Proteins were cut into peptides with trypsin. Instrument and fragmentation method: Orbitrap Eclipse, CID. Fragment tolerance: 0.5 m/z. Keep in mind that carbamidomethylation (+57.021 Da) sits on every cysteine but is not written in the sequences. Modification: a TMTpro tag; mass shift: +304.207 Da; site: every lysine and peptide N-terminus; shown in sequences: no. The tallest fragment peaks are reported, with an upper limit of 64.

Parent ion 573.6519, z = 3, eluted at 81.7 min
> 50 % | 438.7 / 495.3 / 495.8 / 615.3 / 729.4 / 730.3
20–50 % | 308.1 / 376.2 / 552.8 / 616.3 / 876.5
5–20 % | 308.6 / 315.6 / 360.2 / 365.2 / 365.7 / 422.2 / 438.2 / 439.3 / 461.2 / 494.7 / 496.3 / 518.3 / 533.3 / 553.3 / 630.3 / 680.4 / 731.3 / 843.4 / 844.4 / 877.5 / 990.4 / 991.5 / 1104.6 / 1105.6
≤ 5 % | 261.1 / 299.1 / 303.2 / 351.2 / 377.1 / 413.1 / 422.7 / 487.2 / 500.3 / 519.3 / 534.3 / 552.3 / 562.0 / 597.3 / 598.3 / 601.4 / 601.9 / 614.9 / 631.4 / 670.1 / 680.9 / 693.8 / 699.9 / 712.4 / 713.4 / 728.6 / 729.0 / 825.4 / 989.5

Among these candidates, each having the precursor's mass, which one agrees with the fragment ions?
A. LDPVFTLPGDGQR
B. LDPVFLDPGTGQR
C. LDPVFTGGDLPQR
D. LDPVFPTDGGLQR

Candidate B. A count of matched b and y ions gives 11 for A, 18 for B, 9 for C and 9 for D.

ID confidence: 0.99
Assignments: y2 +QR (303.2); y3 +G (360.2); y4 +T (461.2); y5 +G (518.3); y6 +P (615.3); y6(2+) (308.1); y7(2+) +D (365.7); y8 +L (843.4); y8(2+) (422.2); y9 +F (990.4); b2 +LD (533.3); b4 +PV (729.4); b5 +F (876.5); b5(2+) (438.7); b6 +L (989.5); b6(2+) (495.3); b7 +D (1104.6); b7(2+) (552.8); b8(2+) +P (601.4); b10(2+) +GT (680.4); y6-H2O (597.3); y7-NH3 (713.4); b3 or b9(2+) (630.3); y5 isotope (519.3); b2 isotope (534.3); y6 isotope (616.3); y8 isotope (844.4); b5 isotope (877.5); y9 isotope (991.5); b7 isotope (1105.6)